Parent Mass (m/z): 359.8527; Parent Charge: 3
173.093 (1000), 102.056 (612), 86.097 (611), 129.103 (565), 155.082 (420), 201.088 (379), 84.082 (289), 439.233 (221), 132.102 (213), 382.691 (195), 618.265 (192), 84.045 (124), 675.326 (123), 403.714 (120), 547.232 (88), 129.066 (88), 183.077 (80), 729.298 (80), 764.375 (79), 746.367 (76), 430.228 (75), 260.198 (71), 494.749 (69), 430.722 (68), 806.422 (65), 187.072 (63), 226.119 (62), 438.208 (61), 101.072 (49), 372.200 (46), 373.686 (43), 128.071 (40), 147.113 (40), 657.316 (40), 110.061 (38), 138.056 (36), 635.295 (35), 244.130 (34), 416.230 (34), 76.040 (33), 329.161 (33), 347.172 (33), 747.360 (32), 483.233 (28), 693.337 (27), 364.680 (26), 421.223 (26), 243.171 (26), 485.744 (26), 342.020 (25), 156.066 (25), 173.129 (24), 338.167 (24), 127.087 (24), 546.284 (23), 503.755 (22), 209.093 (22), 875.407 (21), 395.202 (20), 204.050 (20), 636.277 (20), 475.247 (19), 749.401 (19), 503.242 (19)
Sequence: AEAGSRMDKL
Probability: 99%
Mods: none
Chemical formula: C43H76N14O16S
Matched intensity: 60%
Backbone bonds with an ion: 6 of 9
Measured neutral mass: 1076.536 Da
Residues the ladder does not order: S5-D8
Peak assignments:
173.093 (1000) [a2], 102.056 (612) [Imm-E], 86.097 (611) [Imm-L/I], 129.103 (565) [none], 155.082 (420) [none], 201.088 (379) [b2], 84.082 (289) [Imm-K-NH3], 439.233 (221) [y8++], 132.102 (213) [y1], 382.691 (195) [none], 618.265 (192) [none], 84.045 (124) [Imm-E-H2O], 675.326 (123) [none], 403.714 (120) [y7++], 547.232 (88) [none], 129.066 (88) [internal AG], 183.077 (80) [b2-H2O], 729.298 (80) [none], 764.375 (79) [none], 746.367 (76) [none], 430.228 (75) [y8-H2O++], 260.198 (71) [y2], 494.749 (69) [y9-H2O++], 430.722 (68) [y8-NH3++], 806.422 (65) [y7], 187.072 (63) [none], 226.119 (62) [none], 438.208 (61) [none], 101.072 (49) [internal AG-CO], 372.200 (46) [internal AGSR], 373.686 (43) [none], 128.071 (40) [none], 147.113 (40) [none], 657.316 (40) [none], 110.061 (38) [none], 138.056 (36) [none], 635.295 (35) [none], 244.130 (34) [a3], 416.230 (34) [none], 76.040 (33) [none], 329.161 (33) [none], 347.172 (33) [none], 747.360 (32) [none], 483.233 (28) [none], 693.337 (27) [none], 364.680 (26) [none], 421.223 (26) [none], 243.171 (26) [y2-NH3], 485.744 (26) [none], 342.020 (25) [none], 156.066 (25) [none], 173.129 (24) [none], 338.167 (24) [none], 127.087 (24) [none], 546.284 (23) [none], 503.755 (22) [y9++], 209.093 (22) [none], 875.407 (21) [none], 395.202 (20) [y7-NH3++], 204.050 (20) [none], 636.277 (20) [none], 475.247 (19) [none], 749.401 (19) [y6], 503.242 (19) [none]

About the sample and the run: Biological source: Homo sapiens. HLA-I complexes immunoprecipitated with cross-linked W6/32 antibody from 10^8 cells, C18 desalting, iRT spike-in; Easy-nLC 1200 with 450 mm C18 column, 120 min gradient, Q Exactive HF-X, DDA Top20 and DIA. Sample conditions: strain: HAP1; material: cultured cells; extract: HLA class I immunopeptides (W6/32 immunoprecipitation). Proteolytic digestion was not part of the sample preparation. How were the ions fragmented? By HCD.